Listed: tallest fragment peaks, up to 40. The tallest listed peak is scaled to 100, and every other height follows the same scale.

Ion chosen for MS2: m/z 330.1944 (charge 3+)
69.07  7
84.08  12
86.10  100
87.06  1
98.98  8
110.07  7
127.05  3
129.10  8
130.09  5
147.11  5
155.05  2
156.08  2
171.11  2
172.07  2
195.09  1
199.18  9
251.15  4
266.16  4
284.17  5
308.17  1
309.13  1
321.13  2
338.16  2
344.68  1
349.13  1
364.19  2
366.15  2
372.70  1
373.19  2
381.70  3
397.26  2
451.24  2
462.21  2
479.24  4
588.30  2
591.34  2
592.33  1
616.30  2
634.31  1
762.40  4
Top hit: IIGNGHLHK (0.99)
PTMs: none | Theoretical neutral mass: 987.5614 Da | Precursor mass error: -0.0 ppm | Share of listed intensity explained: 80% | Bond coverage: 5 of 8 | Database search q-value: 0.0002 | Precursor neutral mass: 987.561 Da | Residues whose order the peaks leave open: G3-N4, G5-H6
Fragment assignments:
- imm(K-NH3), 84.08
- imm(L/I), 86.10
- imm(N), 87.06
- imm(H), 110.07
- y1-H2O, 129.10
- y1-NH3, 130.09
- y1, 147.11
- internal IG, 171.11
- internal GN, 172.07
- internal GH, 195.09
- a2, 199.18
- internal HL, 251.15
- y2-H2O, 266.16
- y2, 284.17
- internal GHL, 308.17
- internal NGH, 309.13
- y6-NH3++, 344.68
- internal GNGH, 366.15
- y7-NH3++, 373.19
- y7++, 381.70
- y3, 397.26
- y5, 591.34
- y7, 762.40

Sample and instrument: Protein cleavage by trypsin. The experiment used HCD for fragmentation.